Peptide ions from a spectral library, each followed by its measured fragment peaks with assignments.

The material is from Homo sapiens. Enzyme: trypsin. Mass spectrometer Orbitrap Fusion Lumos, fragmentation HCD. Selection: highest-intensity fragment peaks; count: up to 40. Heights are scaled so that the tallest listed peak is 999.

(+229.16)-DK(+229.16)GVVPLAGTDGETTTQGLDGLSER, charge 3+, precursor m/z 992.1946
pk 178.320 348
pk 178.339 117
pk 183.150 105
pk 229.094 86
pk 230.170 285 (whole tag)
pk 345.195 82 (b1+)
pk 376.276 155
pk 415.778 386
pk 429.777 542 (b4++)
pk 465.312 257
pk 479.311 999 (b5++)
pk 479.382 104
pk 505.836 100
pk 527.837 189 (b6++)
pk 561.299 647 (y5+)
pk 570.381 203
pk 583.878 108
pk 584.379 460 (b7++)
pk 619.896 295 (b8++)
pk 648.410 166 (b9++)
pk 676.323 98 (y6+)
pk 756.444 237 (b11++)
pk 793.411 94
pk 830.540 136
pk 840.453 84
pk 846.431 239 (y8+)
pk 858.543 309 (b4+)
pk 929.636 118
pk 957.613 661 (b5+)
pk 974.489 125 (y9+)
pk 986.184 219 (precursor-H2O+++)
pk 1024.514 105
pk 1075.533 195 (y10+)
pk 1167.741 145 (b7+)
pk 1176.584 166 (y11+)
pk 1238.806 93
pk 1277.624 199 (y12+)
pk 1382.681 153
pk 1463.691 290 (y14+)
pk 1736.772 96 (y17+)
Match confidence: confident

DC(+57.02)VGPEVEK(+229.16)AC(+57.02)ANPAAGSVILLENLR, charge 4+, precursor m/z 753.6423
pk 133.060 231
pk 141.102 106 (int(PA-CO))
pk 169.097 127 (int(PA))
pk 175.118 200 (y1+)
pk 178.311 94
pk 178.328 671
pk 199.180 124
pk 227.102 94 (int(PE))
pk 230.170 159 (whole tag)
pk 240.134 128 (int(PAA))
pk 259.037 93
pk 276.064 611 (b2+)
pk 284.124 417 (int(GPE))
pk 366.178 96
pk 375.132 111 (b3+)
pk 402.246 260 (y3+)
pk 432.154 95 (b4+)
pk 531.289 506 (y4+)
pk 643.330 97
pk 644.372 983 (y5+)
pk 757.457 999 (y6+)
pk 772.433 93
pk 774.406 104
pk 830.383 104 (b13++)
pk 830.891 153 (b13++ isotope)
pk 870.539 960 (y7+)
pk 903.441 92
pk 969.611 117 (y8+)
pk 970.593 100
pk 990.572 180
pk 1057.651 119
pk 1113.659 366 (y10+)
pk 1171.597 93
pk 1184.699 337 (y11+)
pk 1228.611 106
pk 1229.633 114
pk 1285.644 135
pk 1286.635 170
pk 1352.786 100 (y13+)
pk 1353.759 92
Match confidence: confident

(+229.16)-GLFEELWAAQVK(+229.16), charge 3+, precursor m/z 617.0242
pk 120.081 139 (immonium F)
pk 136.076 91
pk 159.092 789 (immonium W)
pk 169.134 472
pk 178.334 156
pk 185.092 73
pk 197.129 224
pk 230.170 370 (whole tag)
pk 280.166 76
pk 293.201 85
pk 298.177 183
pk 376.277 969 (y1+)
pk 381.215 84
pk 400.278 74 (b2+)
pk 447.314 339
pk 475.345 489 (y2+)
pk 547.345 122 (b3+)
pk 552.801 153
pk 578.355 142
pk 586.378 118 (y3-NH3+)
pk 600.389 69
pk 603.404 287 (y3+)
pk 608.334 75
pk 635.376 644
pk 674.441 434 (y4+)
pk 676.386 213 (b4+)
pk 745.478 254 (y5+)
pk 746.411 65
pk 764.419 463
pk 777.432 107 (a5+)
pk 805.431 859 (b5+)
pk 835.456 349
pk 890.516 97 (a6+)
pk 918.513 999 (b6+)
pk 936.503 275
pk 941.549 78
pk 975.530 66
pk 1037.551 460
pk 1046.573 121
pk 1104.594 93 (b7+)
Match confidence: confident

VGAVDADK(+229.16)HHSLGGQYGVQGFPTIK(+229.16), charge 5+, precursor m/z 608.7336
pk 120.080 611 (immonium F)
pk 136.075 284 (immonium Y)
pk 157.097 80 (b2+)
pk 171.112 103 (int(AV))
pk 178.330 73
pk 186.087 83 (int(GQ))
pk 199.107 86 (int(PT))
pk 228.134 92 (b3+)
pk 230.170 111 (whole tag)
pk 344.234 350 (y4++)
pk 376.276 502 (y1+)
pk 489.360 423 (y2+)
pk 530.957 84
pk 558.636 58
pk 567.968 112 (b15+++)
pk 590.408 375 (y3+)
pk 600.392 197
pk 630.838 63
pk 641.330 123 (b17+++)
pk 669.451 194 (y4-H2O+)
pk 674.355 76 (b18+++)
pk 687.461 999 (y4+)
pk 736.380 80
pk 737.885 62
pk 746.396 60
pk 787.419 113 (b14++)
pk 795.931 78
pk 801.915 122
pk 837.450 64
pk 847.926 61
pk 851.448 368 (b15++)
pk 883.447 93
pk 891.553 57 (y6+)
pk 911.957 144
pk 932.979 76 (b16++)
pk 947.490 75
pk 952.980 75 (b17-NH3++)
pk 961.491 493 (b17++)
pk 997.026 82
pk 1011.026 135 (b18++)
Match confidence: confident